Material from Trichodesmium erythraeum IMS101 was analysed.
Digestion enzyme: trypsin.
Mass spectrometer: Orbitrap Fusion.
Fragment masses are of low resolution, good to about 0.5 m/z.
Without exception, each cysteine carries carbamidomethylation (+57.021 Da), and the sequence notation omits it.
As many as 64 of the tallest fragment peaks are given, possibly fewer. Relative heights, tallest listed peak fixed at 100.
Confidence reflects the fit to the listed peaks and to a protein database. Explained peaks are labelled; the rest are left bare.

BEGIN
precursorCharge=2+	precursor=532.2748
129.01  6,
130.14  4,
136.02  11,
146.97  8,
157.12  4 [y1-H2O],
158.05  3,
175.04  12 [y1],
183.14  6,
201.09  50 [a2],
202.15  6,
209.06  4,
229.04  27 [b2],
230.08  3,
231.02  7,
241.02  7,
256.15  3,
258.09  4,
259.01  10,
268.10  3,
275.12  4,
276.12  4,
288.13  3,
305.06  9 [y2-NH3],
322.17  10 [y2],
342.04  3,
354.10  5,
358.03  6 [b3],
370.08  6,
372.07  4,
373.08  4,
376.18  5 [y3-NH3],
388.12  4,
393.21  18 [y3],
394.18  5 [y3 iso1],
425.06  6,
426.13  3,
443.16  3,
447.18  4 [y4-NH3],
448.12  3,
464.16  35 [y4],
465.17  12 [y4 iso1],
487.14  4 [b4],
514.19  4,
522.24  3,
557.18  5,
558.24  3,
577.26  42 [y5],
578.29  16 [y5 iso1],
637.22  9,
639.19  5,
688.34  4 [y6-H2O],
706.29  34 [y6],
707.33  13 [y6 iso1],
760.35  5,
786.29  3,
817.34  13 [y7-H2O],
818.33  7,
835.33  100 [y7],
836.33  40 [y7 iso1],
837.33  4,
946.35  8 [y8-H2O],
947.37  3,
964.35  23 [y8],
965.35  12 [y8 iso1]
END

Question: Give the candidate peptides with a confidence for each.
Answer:
#1 VEEELAAFR	0.99